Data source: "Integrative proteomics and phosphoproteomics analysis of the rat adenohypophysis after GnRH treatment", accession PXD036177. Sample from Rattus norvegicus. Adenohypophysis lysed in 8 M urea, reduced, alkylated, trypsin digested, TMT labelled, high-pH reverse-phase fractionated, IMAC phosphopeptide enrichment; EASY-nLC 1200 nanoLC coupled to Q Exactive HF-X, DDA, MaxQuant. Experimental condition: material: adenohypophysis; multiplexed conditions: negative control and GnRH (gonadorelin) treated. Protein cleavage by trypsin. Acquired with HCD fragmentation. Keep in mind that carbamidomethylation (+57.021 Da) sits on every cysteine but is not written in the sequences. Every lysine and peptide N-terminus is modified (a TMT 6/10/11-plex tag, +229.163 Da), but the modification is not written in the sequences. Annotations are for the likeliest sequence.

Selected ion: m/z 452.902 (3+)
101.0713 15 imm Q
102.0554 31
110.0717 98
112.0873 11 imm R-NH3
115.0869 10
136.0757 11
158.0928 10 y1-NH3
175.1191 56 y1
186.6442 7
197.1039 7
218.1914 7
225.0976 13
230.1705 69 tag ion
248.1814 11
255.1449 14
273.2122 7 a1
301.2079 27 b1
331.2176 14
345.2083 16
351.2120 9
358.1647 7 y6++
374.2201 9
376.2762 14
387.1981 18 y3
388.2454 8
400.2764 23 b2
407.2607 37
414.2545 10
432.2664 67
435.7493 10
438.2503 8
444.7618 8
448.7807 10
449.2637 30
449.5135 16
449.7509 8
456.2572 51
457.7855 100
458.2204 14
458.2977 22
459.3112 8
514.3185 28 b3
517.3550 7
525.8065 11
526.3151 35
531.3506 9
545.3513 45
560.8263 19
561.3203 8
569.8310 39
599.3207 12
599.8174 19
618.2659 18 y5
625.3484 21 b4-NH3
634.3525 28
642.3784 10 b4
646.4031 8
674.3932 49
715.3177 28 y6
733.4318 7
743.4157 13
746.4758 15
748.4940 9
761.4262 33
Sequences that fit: {"AVNQPCAPDR": "99%"}
PTMs: only the fixed ones | Molecular formula: C53[13C]4H94N17[15N]O18S | Calculated mass: 1355.6819 Da | Protein: von Willebrand factor A domain-containing protein 8 (Vwa8, A0A0G2K3W1) | Protein positions: 410-419 | Taxon: Rattus norvegicus
Further peaks fit a co-eluting peptide: TTIESHTKPSPR (4+), giving b2 432.27, y4 456.26, b3 545.35, b4 674.39, b5 761.43